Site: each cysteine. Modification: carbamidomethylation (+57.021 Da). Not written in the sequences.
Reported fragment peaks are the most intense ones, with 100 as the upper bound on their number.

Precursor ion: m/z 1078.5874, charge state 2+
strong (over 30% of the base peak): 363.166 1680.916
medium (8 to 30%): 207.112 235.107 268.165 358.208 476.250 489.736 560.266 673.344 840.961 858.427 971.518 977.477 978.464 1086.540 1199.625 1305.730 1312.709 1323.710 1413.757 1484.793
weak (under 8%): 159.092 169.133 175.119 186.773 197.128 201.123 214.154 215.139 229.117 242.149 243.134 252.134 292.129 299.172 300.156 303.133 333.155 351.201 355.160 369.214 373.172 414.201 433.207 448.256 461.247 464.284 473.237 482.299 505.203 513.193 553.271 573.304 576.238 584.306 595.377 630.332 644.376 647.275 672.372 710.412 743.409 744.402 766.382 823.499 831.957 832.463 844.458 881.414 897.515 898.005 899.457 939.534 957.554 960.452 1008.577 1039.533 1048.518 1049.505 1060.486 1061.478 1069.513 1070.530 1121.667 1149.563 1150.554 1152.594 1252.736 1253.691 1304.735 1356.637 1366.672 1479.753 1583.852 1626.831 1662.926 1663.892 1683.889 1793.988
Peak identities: 358.208 -> y3+; 473.237 -> y4+; 560.266 -> y5+; 673.344 -> y6+; 858.427 -> y8+; 971.518 -> y9+; 1086.540 -> y10+; 1199.625 -> y11+; 1312.709 -> y12+; 1413.757 -> y13+; 1484.793 -> y14+; 1583.852 -> y15+; 1680.916 -> y16+; 840.961 -> y16++; 1793.988 -> y17+; 897.515 -> y17++; 235.107 -> b2+; 363.166 -> b3+; 476.250 -> b4+; 573.304 -> b5+; 672.372 -> b6+; 743.409 -> b7+; 844.458 -> b8+; 1069.513 -> y10-NH3+; 1662.926 -> y16-H2O+; 1663.892 -> y16-NH3+; 831.957 -> y16-H2O++; 939.534 -> b9-H2O+; 207.112 -> a2+; 448.256 -> a4+; 644.376 -> a6+; 169.133 -> int(PV-CO); 197.128 -> int(PV); 201.123 -> int(IS); 214.154 -> int(QL-CO); 215.139 -> int(TL); 229.117 -> int(ID); 242.149 -> int(QL); 268.165 -> int(PVA); 292.129 -> int(YQ); 299.172 -> int(INA); 369.214 -> int(PVAT); 414.201 -> int(DINA); 482.299 -> int(PVATL); 595.377 -> int(PVATLI); 832.463 -> y16-H2O++ 13C
ID: AYQLPVATLIDINAISDPNK
Assignment confidence: firm
Alternative assignments: none close
PTMs: none | Calculated monoisotopic mass: 2155.1525 Da | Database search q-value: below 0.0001 | Precursor neutral mass: 2155.160 Da | Order not fixed by the main ion series: A1-Y2, N13-A14, P18-K20

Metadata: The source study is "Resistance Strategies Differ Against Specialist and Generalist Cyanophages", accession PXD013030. Recorded for this sample: organism: Synechococcus; treatment: uninfected. Digestion enzyme: trypsin. Fragmentation was carried out by HCD, with Q Exactive as the instrument.